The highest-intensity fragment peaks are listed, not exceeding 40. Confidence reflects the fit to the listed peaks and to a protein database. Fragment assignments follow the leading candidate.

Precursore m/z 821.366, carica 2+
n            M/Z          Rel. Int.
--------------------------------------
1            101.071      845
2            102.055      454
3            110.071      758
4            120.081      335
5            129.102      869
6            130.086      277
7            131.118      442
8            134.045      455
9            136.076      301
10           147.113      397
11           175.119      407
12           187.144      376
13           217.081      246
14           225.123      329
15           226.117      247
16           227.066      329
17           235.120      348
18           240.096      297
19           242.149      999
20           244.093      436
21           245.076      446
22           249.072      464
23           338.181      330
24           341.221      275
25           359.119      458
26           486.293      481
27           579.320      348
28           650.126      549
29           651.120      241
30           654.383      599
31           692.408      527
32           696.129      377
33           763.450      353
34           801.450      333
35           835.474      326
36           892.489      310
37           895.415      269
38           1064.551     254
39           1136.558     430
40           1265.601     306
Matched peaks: immonium Q (101.071); immonium E (102.055); immonium H (110.071); y1 (134.045); b2-NH3 (225.123); b2 (242.149); y2 (249.072); internal-LSH (338.181); y3-H2O (359.119); b5 (579.320); b6 (692.408); b7 (763.450); b8 (892.489); b10 (1136.558); b11 (1265.601)
Interpretation: LQLSHLAEEDEQDD, 0.99
Elemental formula: C67H104N18O30 | Backbone bonds with an ion: 9 of 13 | Protein: U5 small nuclear ribonucleoprotein TSSC4 (Dmel\CG6674, Q9VT74) | Organism: Drosophila melanogaster | Precursor neutral mass: 1640.717 Da | Order not fixed by the main ion series: L1-Q2, L3-H5, E9-D10

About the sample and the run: Sample source (organism): Drosophila melanogaster. The protease here was trypsin. Fragment spectra were generated by HCD and measured on Q Exactive.